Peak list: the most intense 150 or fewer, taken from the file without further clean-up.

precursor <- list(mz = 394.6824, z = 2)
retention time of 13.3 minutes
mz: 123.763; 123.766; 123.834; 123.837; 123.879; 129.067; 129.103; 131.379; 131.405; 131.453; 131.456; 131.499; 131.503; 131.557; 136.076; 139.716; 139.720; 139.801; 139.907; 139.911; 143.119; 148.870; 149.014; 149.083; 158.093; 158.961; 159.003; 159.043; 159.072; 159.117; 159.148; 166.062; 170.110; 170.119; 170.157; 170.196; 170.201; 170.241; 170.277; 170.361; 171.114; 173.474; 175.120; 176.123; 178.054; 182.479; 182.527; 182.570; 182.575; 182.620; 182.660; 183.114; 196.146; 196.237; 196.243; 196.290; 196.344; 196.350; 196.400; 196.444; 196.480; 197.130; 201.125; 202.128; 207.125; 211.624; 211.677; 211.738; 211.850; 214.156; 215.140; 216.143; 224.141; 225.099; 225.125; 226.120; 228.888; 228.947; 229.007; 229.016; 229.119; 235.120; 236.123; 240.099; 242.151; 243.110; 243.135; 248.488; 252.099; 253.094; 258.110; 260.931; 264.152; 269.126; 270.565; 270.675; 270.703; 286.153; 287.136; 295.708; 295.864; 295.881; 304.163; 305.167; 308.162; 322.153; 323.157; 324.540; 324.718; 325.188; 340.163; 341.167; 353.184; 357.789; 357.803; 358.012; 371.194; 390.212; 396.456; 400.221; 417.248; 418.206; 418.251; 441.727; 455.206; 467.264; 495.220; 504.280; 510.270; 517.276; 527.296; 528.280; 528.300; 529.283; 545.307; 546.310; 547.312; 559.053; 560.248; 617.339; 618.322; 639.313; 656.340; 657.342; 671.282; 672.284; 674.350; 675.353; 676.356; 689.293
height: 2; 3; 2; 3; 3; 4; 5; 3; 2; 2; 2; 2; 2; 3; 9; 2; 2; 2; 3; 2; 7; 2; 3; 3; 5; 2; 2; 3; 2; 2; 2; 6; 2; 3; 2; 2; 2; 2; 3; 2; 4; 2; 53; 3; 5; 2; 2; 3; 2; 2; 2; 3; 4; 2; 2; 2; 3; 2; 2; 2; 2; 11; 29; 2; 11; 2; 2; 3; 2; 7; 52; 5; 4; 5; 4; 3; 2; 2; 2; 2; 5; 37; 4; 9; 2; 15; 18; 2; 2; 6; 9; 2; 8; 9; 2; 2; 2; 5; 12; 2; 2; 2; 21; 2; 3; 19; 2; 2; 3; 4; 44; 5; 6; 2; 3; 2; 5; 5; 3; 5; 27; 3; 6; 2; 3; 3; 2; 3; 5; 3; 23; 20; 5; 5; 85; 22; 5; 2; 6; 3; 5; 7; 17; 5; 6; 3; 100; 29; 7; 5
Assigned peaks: nothing assigned
Top candidate: unknown
Neutral mass: 787.350 Da

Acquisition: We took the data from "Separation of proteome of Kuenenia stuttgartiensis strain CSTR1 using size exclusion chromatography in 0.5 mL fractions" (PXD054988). The analysed material came from Candidatus Kuenenia stuttgartensis. Recorded for this sample: run type: fraction series; strain: CSTR1; material: cell extract; extract: size exclusion fraction F17 (0.5 mL); fraction: F17. Digested with trypsin. Fragmentation by HCD; spectra measured on Orbitrap Fusion.